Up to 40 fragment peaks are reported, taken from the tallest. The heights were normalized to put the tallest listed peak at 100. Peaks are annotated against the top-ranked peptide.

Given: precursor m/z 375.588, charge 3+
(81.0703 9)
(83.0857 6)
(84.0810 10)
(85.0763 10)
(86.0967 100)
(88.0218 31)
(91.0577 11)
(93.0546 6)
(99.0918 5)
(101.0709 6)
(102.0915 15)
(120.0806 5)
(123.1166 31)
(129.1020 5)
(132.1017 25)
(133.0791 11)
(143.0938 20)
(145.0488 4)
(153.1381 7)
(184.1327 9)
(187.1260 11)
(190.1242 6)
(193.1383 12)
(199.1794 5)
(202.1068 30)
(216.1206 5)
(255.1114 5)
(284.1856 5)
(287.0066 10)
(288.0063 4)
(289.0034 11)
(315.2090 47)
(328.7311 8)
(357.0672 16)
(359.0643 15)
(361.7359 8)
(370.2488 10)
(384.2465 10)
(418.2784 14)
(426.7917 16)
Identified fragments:
* 132.1017 = y1
* 384.2465 = b6++
* 84.0810 = K-NH3 immonium
* 86.0967 = L/I immonium
* 101.0709 = Q immonium
Candidate: RIKQQLLLI (0.50) or LKGQAIRLLL (0.05)

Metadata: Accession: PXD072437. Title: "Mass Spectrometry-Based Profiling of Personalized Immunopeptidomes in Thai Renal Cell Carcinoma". Taxon: Homo sapiens. Recorded for this sample: material: kidney tumour tissue; clinical group: renal cell carcinoma; extract: HLA class I immunopeptides (W6/32 immunoprecipitation); fraction: 6. The workflow contained no protease digestion step. Instrument used: Q Exactive HF.